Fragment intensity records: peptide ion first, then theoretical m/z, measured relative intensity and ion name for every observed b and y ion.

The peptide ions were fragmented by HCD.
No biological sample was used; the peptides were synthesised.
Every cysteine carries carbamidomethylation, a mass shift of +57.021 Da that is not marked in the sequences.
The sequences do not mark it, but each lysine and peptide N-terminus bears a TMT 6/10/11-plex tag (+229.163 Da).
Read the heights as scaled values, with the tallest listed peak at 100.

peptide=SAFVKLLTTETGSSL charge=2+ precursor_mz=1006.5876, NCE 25
897.5243 [100] [b(13)(2+)] 941.0403 [78] [b(14)(2+)]
825.4976 [72] [b(11)(2+)] 774.9737 [65] [b(10)(2+)]
854.0083 [42] [b(12)(2+)] 609.4047 [36] [b(7)(2+)]
659.9286 [24] [b(8)(2+)] 710.4524 [19] [b(9)(2+)]
464.2351 [15] [y(5)] 1217.8022 [15] [b(7)]
634.3762 [12] [b(4)] 991.6341 [12] [b(5)]
795.3730 [11] [y(8)] 1104.7181 [9] [b(6)]
388.2393 [8] [b(2)] 535.3077 [8] [b(3)]
593.2777 [7] [y(6)] 694.3254 [7] [y(7)]
1318.8499 [7] [b(8)] 317.2022 [6] [b(1)]
1378.7991 [5] [y(11)] 908.4571 [4] [y(9)]
1021.5412 [4] [y(10)] 1419.8976 [4] [b(9)]
1548.9402 [4] [b(10)] 219.1339 [3] [y(2)]
1477.8674 [2] [y(12)] 306.1660 [1] [y(3)]
1624.9359 [1] [y(13)] 1695.9730 [1] [y(14)]

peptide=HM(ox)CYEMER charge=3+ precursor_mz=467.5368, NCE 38
367.2291 [100] [b(1)] 564.2446 [59] [y(4)]
175.1190 [45] [y(1)] 435.2020 [41] [y(3)]
727.3079 [41] [y(5)] 184.1182 [21] [b(1)(2+)]
257.6359 [17] [b(2)(2+)] 887.3386 [15] [y(6)]
304.1616 [13] [y(2)] 337.6512 [12] [b(3)(2+)]
514.2645 [12] [b(2)] 674.2952 [6] [b(3)]
419.1829 [2] [b(4)(2+)]

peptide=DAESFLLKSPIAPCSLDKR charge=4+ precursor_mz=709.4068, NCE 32
266.6920 [100] [y(2)(2+)] 681.9053 [36] [b(8)(2+)]
1152.1215 [36] [b(17)(2+)] 693.3923 [31] [y(10)(2+)]
725.4213 [29] [b(9)(2+)] 866.0083 [27] [b(12)(2+)]
736.9083 [25] [y(11)(2+)] 830.4897 [16] [b(11)(2+)]
887.5027 [15] [b(18)(3+)] 552.8053 [13] [y(7)(2+)]
648.3886 [13] [y(13)(3+)] 830.8100 [13] [y(18)(3+)]
779.3773 [10] [b(5)] 610.6939 [9] [y(12)(3+)]
915.5372 [8] [y(12)(2+)] 1104.6033 [8] [y(7)]
175.1190 [7] [y(1)] 345.1971 [7] [b(1)]
764.1168 [7] [y(16)(3+)] 532.3768 [5] [y(2)]
545.2769 [5] [b(3)] 588.3239 [5] [y(8)(2+)]
807.1310 [5] [y(17)(3+)] 1005.5454 [5] [b(7)]
632.3089 [4] [b(4)] 972.0792 [4] [y(13)(2+)]
735.1061 [3] [y(15)(3+)] 324.2055 [2] [y(3)(2+)]
416.2343 [2] [b(2)] 1038.0660 [2] [b(15)(2+)]
1175.6404 [2] [y(8)] 1385.7772 [2] [y(10)]
424.2636 [1] [y(5)(2+)]